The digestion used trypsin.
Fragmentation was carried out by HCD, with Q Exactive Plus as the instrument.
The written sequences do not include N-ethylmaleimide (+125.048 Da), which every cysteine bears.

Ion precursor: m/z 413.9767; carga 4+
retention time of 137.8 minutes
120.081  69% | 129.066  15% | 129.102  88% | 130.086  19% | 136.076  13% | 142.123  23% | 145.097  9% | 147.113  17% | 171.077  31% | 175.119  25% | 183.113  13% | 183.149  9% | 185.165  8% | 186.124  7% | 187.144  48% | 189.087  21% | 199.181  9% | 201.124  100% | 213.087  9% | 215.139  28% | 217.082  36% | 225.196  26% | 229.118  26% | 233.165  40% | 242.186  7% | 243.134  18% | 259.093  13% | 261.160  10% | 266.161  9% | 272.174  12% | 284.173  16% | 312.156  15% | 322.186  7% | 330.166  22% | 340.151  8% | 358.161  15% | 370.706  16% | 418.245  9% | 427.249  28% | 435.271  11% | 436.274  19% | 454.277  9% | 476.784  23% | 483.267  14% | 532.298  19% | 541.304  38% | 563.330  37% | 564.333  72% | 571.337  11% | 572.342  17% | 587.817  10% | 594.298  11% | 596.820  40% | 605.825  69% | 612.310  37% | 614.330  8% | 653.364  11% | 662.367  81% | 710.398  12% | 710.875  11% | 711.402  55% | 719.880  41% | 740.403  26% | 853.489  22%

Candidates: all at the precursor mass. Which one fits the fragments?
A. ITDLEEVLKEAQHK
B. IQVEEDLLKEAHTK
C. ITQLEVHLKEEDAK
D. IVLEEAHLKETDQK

Best fit: A
Number of matched b and y ions: 15 for A, 1 for B, 3 for C and 1 for D.

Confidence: 99%
Explained peaks: {"y1-H2O": 129.10, "y1-NH3": 130.09, "y1": 147.11, "a2": 187.14, "int(TD-CO)": 189.09, "int(DL-CO)": 201.12, "b2": 215.14, "int(TD)": 217.08, "int(DL)": 229.12, "int(LK)": 242.19, "int(LE)": 243.13, "int(EE)": 259.09, "y2-H2O": 266.16, "y2": 284.17, "b3-H2O": 312.16, "b3": 330.17, "int(DLE-H2O)": 340.15, "int(DLE)": 358.16, "y6^2+": 370.71, "y7-H2O^2+": 418.25, "y7^2+": 427.25, "y8^2+": 476.78, "y4": 483.27, "y9-H2O^2+": 532.30, "y9^2+": 541.30, "y5-H2O": 594.30, "y10-H2O^2+": 596.82, "y10^2+": 605.83, "y5": 612.31, "y11-H2O^2+": 653.36, "y11^2+": 662.37, "y12-H2O^2+": 710.88, "y12^2+": 719.88, "y6": 740.40, "y7": 853.49}